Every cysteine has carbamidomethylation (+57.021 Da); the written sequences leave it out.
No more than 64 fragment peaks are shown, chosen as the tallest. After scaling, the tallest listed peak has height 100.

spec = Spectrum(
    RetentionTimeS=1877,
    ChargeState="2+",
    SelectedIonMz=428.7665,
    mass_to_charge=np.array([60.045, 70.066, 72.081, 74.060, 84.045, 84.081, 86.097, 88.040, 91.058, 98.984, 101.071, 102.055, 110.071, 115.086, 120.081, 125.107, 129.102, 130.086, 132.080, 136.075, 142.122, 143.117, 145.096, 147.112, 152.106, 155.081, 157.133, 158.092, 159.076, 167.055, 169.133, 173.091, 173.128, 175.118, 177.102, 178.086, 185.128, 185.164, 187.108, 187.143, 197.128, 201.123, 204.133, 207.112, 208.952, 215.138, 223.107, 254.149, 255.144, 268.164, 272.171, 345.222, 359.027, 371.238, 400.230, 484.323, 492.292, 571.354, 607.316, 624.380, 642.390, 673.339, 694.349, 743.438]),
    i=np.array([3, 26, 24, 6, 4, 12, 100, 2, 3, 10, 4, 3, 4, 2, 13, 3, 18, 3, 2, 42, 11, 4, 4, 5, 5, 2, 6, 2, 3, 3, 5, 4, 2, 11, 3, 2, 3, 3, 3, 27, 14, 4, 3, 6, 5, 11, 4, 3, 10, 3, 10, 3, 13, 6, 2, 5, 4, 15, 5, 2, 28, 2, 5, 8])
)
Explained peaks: y1 +R = 175.118 | y2 +P = 272.171 | y3 +V = 371.238 | y4 +L = 484.323 | y5 +S = 571.354 | y6 +A = 642.390 | y7 +T = 743.438 | b2 +LT = 215.138 | y1-NH3 = 158.092 | y2-NH3 = 255.144 | y6-H2O = 624.380 | b2-H2O = 197.128 | b3-H2O = 268.164 | a2 = 187.143 | internal-TA-CO = 145.096 | internal-TA-H2O = 155.081 | internal-AS = 159.076 | internal-TA = 173.091 | internal-SL-CO = 173.128 | internal-SL = 201.123 | Imm-S = 60.045 | Imm-P = 70.066 | Imm-V = 72.081 | Imm-T = 74.060 | Imm-L/I = 86.097
Call: LTASLVPR (confidence 95%)
Monoisotopic mass: 855.5178 Da | Error: +0.8 ppm | Share of listed intensity explained: 59% | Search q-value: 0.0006 | Source protein: Uncharacterized protein (PTTT1_LOCUS22471, A0A8J9X4Q4) | Protein positions: 140-147 | Species: Phaeodactylum tricornutum | Residues the ladder does not order: none

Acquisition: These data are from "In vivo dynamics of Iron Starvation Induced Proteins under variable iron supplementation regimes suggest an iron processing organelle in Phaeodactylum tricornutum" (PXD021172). The sample material stems from Phaeodactylum tricornutum. The sample: material: cells. Digestion protease: trypsin. For these measurements the instrument was Q Exactive Plus.